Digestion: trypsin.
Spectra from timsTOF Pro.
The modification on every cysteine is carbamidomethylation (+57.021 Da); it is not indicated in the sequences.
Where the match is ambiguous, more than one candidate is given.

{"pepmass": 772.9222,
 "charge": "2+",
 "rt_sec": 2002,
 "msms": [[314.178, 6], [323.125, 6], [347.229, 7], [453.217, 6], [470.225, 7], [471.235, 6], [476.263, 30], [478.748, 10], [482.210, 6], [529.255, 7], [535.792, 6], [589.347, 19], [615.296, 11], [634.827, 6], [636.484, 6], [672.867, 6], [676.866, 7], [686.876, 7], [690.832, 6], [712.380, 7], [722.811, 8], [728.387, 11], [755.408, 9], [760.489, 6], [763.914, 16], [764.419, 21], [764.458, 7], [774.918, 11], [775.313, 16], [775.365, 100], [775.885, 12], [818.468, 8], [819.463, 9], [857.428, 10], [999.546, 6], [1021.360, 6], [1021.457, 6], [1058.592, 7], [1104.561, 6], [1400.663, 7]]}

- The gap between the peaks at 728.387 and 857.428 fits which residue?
  Delta = 129.041; match: glutamate (E) (residue mass 129.043).

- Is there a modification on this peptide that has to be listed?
  No modification to report.

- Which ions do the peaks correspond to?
  y3 +SLK	347.23
y4 +E	476.26
y5 +L	589.35
y9	1058.59
b5	615.30
b6 +L	728.39
b7 +E	857.43
b8^2 +V	478.75
b4-NH3	470.23
b11-NH3^2	634.83
p-H2O^2	763.91
p-NH3^2	764.42
internal EVLE	471.24

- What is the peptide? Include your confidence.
  * KTQEQLEVLESLK | 99%

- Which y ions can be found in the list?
  y3, y4, y5 and y9.

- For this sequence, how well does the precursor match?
  The computed m/z is 772.9301; the error is therefore -10.3 ppm.

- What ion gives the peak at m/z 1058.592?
  m/z 1058.592, ion y9, the last 9 residues (QLEVLESLK), charge 1+.